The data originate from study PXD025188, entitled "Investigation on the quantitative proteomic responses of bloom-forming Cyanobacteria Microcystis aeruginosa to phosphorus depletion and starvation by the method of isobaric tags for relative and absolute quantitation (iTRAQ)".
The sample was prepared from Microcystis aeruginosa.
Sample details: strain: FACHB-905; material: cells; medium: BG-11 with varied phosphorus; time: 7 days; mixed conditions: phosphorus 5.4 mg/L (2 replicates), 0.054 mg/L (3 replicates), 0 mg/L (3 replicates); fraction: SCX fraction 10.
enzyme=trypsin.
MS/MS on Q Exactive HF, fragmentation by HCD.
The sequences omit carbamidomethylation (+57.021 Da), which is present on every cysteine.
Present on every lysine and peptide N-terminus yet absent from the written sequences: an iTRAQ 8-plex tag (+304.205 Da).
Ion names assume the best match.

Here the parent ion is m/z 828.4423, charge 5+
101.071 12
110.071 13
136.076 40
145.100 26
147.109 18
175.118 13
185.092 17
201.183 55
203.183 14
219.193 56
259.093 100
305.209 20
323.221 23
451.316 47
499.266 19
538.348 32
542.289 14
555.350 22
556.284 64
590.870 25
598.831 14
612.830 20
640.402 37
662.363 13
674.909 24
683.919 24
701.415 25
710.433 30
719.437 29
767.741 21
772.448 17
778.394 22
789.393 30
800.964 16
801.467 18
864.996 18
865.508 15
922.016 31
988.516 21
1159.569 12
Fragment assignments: [(101.07, "immonium Q"), (136.08, "immonium Y"), (185.09, "internal PS"), (305.21, "tag ion"), (451.32, "y1"), (538.35, "y2"), (555.35, "b4^2+"), (590.87, "b5^2+"), (640.40, "b6^2+"), (674.91, "b7-H2O^2+"), (683.92, "b7^2+"), (701.42, "y3"), (710.43, "b8-H2O^2+"), (719.44, "b8^2+"), (772.45, "y4"), (800.96, "b9^2+"), (801.47, "b9^2+ isotope"), (865.00, "b11^2+"), (922.02, "b12^2+"), (988.52, "y6")]
Candidates:
1) KCLVAVSAYGANPSPEGLESAQQALSEAYSK, probability 0.90
Formula: C160[13C]21H293N46[15N]3O58S; Calculated mass: 4137.1820 Da; Mass error: -1.7 ppm; Intensity explained: 47%; Bonds covered: 13 of 30; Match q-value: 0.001; Protein: Small ribosomal subunit protein bS20 (rpsT, B0JGK4); Protein positions: 34-64